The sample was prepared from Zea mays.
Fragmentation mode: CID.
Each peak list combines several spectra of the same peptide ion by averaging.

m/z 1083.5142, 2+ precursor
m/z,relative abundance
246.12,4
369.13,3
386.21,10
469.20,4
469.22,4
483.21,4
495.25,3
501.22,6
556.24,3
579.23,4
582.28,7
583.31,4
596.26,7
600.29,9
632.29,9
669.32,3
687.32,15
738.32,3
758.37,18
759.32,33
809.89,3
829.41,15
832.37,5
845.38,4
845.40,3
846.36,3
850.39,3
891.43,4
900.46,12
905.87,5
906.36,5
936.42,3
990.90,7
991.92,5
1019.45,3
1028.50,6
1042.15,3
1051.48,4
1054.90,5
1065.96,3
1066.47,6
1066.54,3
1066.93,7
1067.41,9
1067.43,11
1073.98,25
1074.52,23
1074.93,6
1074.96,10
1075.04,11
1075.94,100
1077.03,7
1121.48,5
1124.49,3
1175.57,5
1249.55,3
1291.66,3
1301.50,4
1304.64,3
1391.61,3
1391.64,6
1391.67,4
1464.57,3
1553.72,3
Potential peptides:
1) QQELNYSQFQAAGSIDPNR	90%
Chemical formula: C92H140N28O33
Bond coverage: 7 of 18
What each peak is:
369.13: b3-NH3
386.21: y3
596.26: b5-NH3
687.32: y13-NH3²⁺
758.37: y7
759.32: b6-NH3
829.41: y8
845.38: b7-H2O
846.36: b7-NH3
900.46: y9
1028.50: y10
1121.48: b9-NH3
1175.57: y11
1249.55: b10-NH3
1391.61: b12-NH3
1553.72: y14